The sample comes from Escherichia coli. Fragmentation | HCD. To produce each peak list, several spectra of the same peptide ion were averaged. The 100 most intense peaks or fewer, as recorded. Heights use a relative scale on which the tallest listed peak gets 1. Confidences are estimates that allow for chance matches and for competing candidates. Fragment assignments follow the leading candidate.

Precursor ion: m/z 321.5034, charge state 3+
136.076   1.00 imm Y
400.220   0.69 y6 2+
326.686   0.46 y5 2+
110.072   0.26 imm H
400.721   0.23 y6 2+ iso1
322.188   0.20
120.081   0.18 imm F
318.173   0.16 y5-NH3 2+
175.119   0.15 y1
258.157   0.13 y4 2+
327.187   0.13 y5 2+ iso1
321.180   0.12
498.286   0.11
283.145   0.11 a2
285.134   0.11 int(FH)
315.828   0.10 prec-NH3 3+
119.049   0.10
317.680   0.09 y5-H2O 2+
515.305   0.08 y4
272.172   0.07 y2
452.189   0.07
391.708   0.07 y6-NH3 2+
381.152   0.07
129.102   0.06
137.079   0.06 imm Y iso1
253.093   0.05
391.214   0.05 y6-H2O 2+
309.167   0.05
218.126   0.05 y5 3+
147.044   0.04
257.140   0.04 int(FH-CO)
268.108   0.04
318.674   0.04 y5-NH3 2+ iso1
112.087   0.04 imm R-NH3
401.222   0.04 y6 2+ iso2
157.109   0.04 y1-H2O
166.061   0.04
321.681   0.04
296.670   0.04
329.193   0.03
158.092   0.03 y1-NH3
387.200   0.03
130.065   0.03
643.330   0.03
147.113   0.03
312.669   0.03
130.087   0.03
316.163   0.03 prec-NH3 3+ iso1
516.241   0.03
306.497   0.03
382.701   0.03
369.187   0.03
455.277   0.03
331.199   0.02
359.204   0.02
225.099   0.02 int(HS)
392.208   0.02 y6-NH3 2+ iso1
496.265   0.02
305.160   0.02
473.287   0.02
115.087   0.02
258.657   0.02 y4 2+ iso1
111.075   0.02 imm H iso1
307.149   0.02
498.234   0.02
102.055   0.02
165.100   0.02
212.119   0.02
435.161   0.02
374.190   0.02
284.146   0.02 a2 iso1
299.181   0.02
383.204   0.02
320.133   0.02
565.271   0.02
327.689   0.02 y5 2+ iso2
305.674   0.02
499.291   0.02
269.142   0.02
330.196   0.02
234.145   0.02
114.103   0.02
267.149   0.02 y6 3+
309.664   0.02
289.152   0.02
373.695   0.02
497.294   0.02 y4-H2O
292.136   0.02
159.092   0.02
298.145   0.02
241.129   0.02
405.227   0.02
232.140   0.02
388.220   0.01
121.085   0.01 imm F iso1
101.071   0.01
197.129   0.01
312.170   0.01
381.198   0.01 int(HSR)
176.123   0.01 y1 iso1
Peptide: YFHSRPR [98%]
Modified residues: none | Chemical formula: C44H63N15O10 | Share of listed intensity explained: 69% | Cleavages seen: 5 of 6 | Protein: Pyridoxine/pyridoxamine 5'-phosphate oxidase (pdxH, P0AFI7) | Protein positions: 129-135 | Protein's organism: Escherichia coli